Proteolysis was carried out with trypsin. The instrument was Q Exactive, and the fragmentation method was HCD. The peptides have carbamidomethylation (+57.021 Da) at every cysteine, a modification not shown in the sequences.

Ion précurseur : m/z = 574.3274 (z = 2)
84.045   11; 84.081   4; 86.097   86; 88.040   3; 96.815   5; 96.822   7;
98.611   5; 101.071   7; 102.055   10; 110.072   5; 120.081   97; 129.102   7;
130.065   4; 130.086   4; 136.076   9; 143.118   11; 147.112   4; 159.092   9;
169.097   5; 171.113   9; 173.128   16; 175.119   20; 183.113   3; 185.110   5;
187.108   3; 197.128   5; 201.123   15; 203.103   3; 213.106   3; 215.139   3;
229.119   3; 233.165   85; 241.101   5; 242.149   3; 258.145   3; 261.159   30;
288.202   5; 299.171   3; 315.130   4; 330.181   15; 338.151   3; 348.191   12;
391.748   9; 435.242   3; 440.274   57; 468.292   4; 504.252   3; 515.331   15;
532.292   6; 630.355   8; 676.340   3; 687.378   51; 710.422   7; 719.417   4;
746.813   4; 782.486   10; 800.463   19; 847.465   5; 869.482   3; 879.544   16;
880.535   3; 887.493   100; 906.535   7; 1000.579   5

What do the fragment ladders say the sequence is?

Given a precursor m/z of 574.3274 and a charge of 2+, the neutral mass equals 1146.640 Da.

Stepping through the y ions from the C-terminus, beginning from water plus a proton (19.018):
y1 175.119: +156.101 = R
y2 288.202: +113.083 = L/I
y4 515.331: +227.129 = a gap, perhaps A + R, or L/I + N, or Q + V
y5 630.355: +115.024 = D
y6 687.378: +57.023 = G
y7 800.463: +113.085 = L/I
y8 887.493: +87.030 = S
y9 1000.579: +113.086 = L/I
Beyond the last y ion, up to the whole peptide (MH+): 147.07 = F

b ions in order from the N-terminus, measured from a proton (1.007):
b2 261.159: +260.152 = a gap, perhaps F + L/I
b3 348.191: +87.032 = S

The steps fix FLSLGD[gap 227.129]LR, where a mass stands for residues that they leave open. Leu and Ile weigh the same, so both are written L.

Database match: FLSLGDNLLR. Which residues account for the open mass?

NL accounts for the 227.129 gap (calc. 227.127).
Calculated mass 1146.640 Da; observed 1146.640 Da.

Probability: 99%
Peaks accounted for: 86.097 = Imm-L/I | 88.040 = Imm-D | 120.081 = Imm-F | 143.118 = internal LG-CO | 171.113 = internal LG | 173.128 = internal LS-CO | 175.119 = y1 | 183.113 = internal LS-H2O | 201.123 = internal LS | 233.165 = a2 | 258.145 = internal SLG | 261.159 = b2 | 288.202 = y2 | 330.181 = b3-H2O | 348.191 = b3 | 435.242 = y8-H2O²⁺ | 515.331 = y4 | 630.355 = y5 | 687.378 = y6 | 800.463 = y7 | 869.482 = y8-H2O | 887.493 = y8 | 1000.579 = y9